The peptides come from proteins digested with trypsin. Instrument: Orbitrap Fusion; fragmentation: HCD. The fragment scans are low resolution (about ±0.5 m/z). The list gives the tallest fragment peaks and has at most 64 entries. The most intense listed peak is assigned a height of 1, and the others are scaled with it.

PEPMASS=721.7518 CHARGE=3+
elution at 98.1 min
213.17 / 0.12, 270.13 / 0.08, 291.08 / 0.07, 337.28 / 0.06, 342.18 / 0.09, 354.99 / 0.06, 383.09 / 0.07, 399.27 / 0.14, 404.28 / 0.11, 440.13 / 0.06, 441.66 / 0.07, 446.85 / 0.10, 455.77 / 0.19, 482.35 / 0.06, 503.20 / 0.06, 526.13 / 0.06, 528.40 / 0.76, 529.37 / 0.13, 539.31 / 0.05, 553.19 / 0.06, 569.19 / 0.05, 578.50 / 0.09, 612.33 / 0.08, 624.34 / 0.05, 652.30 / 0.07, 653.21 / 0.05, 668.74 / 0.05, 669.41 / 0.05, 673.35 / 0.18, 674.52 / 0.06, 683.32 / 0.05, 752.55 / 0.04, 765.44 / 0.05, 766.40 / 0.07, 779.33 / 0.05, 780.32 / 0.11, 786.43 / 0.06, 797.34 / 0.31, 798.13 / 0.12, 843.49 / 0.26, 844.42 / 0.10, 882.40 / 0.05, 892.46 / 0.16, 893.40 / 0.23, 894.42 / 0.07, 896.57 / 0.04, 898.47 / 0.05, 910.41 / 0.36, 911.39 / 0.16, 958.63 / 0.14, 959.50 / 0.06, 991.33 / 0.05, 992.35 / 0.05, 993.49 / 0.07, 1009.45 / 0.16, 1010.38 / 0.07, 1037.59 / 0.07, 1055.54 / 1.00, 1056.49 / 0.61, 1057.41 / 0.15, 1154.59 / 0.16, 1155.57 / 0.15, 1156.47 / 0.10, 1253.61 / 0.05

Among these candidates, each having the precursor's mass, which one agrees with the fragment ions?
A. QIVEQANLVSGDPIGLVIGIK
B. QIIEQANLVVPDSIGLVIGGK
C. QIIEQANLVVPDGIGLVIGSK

The peptide is QIIEQANLVVPDGIGLVIGSK (C). Count of matched b and y ions: 4 for A, 12 for B and 18 for C.

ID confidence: 99%
Annotated peaks: 291.08: y3; 342.18: b6++; 399.27: b7++; 404.28: y4; 455.77: b8++; 503.20: y5; 528.40: y11++; 612.33: b5; 673.35: y7; 674.52: y7 isotope; 683.32: b6; 765.44: b15-H2O++; 779.33: b7-H2O; 780.32: b7-NH3; 786.43: y8; 797.34: b7; 843.49: y9; 844.42: y9 isotope; 882.40: a8; 892.46: b8-H2O; 893.40: b8-NH3; 894.42: b8-NH3 isotope; 910.41: b8; 911.39: b8 isotope; 958.63: y10; 959.50: y10 isotope; 1009.45: b9; 1010.38: b9 isotope; 1055.54: y11; 1056.49: y11 isotope; 1154.59: y12; 1155.57: y12 isotope; 1253.61: y13